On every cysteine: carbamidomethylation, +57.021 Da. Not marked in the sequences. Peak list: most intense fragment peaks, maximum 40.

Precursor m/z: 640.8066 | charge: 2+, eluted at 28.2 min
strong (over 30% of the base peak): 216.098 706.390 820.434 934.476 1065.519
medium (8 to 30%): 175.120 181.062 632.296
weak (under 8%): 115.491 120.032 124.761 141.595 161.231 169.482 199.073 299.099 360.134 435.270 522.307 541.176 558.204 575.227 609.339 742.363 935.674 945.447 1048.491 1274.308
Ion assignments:
y1: 175.120
b2-NH3: 199.073
b2: 216.098
MNN internal: 360.134
y3: 435.270
y4: 522.307
b5-NH3: 558.204
b5: 575.227
y5: 609.339
prec-NH3++: 632.296
y6: 706.390
y7: 820.434
y8: 934.476
y9-NH3: 1048.491
y9: 1065.519
Sequences that fit:
- SQMNNPSSFLR | 0.99
Modifications: none | Elemental formula: C53H85N17O18S | Matched intensity: 85% | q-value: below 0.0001 | Protein: maltose alpha-D-glucosyltransferase (treS, A0A0D8FYM6) | Protein's organism: Ferrimicrobium acidiphilum | Observed mass: 1279.599 Da | Stretches of unproven order: S1-Q2, F9-L10

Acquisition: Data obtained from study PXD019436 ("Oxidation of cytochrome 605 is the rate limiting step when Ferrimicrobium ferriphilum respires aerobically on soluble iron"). Origin (species): Ferrimicrobium acidiphilum DSM 19497. Sample conditions: strain: DSM 19497; material: cells. The digest was prepared with trypsin. Precursors were fragmented using HCD; instrument: Orbitrap Fusion.